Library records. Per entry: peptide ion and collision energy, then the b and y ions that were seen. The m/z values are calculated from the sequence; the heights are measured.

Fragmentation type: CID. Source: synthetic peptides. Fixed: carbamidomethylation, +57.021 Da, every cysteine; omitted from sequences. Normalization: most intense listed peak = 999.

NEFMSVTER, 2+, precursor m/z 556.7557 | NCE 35
244.093	280	b2
304.162	40	y2
391.161	400	b3
405.209	190	y3
435.213	20	y7++
499.734	20	y8++
504.278	100	y4
522.202	220	b4
591.310	460	y5
609.234	40	b5
708.302	50	b6
722.350	509	y6
809.350	20	b7
869.419	999	y7
938.392	10	b8

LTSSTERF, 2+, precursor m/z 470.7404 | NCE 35
166.086	80	y1
215.139	400	b2
276.642	10	y4++
322.187	30	y2
363.674	70	y6++
388.201	160	b7++
389.203	100	b4
414.198	50	y7++
451.230	110	y3
490.251	20	b5
552.278	100	y4
639.310	140	y5
726.342	999	y6
775.394	90	b7
827.389	60	y7

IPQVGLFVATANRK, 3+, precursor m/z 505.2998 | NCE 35
211.144	40	b2
330.693	80	y6++
453.761	80	y8++
488.294	40	y4
538.814	240	y10++
588.348	240	y11++
589.342	80	y5
652.378	799	y12++
660.379	80	y6
700.904	999	y13++
755.445	80	b7